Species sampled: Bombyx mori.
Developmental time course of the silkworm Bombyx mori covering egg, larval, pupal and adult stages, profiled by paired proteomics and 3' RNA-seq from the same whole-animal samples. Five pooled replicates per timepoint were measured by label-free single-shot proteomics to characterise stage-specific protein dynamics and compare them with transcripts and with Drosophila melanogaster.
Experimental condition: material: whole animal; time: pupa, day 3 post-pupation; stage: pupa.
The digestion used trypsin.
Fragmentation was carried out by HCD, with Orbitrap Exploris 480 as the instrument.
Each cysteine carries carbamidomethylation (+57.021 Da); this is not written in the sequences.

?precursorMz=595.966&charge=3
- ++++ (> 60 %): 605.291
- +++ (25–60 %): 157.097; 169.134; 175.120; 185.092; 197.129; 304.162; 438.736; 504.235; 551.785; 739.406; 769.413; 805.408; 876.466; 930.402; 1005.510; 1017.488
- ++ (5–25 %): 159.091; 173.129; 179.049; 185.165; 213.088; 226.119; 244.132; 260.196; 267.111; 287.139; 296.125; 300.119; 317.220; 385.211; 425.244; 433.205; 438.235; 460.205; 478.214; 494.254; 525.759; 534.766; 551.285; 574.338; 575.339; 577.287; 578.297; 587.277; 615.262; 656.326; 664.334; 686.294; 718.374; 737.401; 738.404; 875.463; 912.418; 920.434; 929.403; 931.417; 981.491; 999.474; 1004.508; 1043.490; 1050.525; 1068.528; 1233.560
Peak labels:
| m/z | ion |
|---|---|
| 175.120 | y_1 +R |
| 304.162 | y_2 +E |
| 433.205 | y_3 +E |
| 605.291 | y_5 +TA |
| 718.374 | y_6 +L |
| 805.408 | y_7 +S |
| 920.434 | y_8 +D |
| 1017.488 | y_9 +P |
| 1233.560 | y_11 +TD |
| 197.129 | b_2 +[+26.0157]-LG |
| 425.244 | b_4 +ID |
| 769.413 | b_7 +KTD |
| 385.211 | b_7^2 |
| 981.491 | b_9 +PD |
| 1068.528 | b_10 +S |
| 534.766 | b_10^2 |
| 287.139 | y_2-17 |
| 587.277 | y_5-18 |
| 999.474 | y_9-18 |
| 525.759 | b_10-18^2 |
| 169.134 | a_2 |
| 185.092 | DP-28 internal |
| 213.088 | DP internal |
| 244.132 | DK internal |
| 300.119 | PDS internal |
| 460.205 | DKTD internal |
First choice: [+26.0157]-LGIDKTDPDSLTAEER
P(correct): 0.90
Also possible: none
PTMs: an acetaldehyde adduct on the N-terminus | Explained intensity: 50% | Cleavages seen: 11 of 15 | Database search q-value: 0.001 | Residues the ladder does not order: L1-G2, I3-D4, T6-D7, T12-A13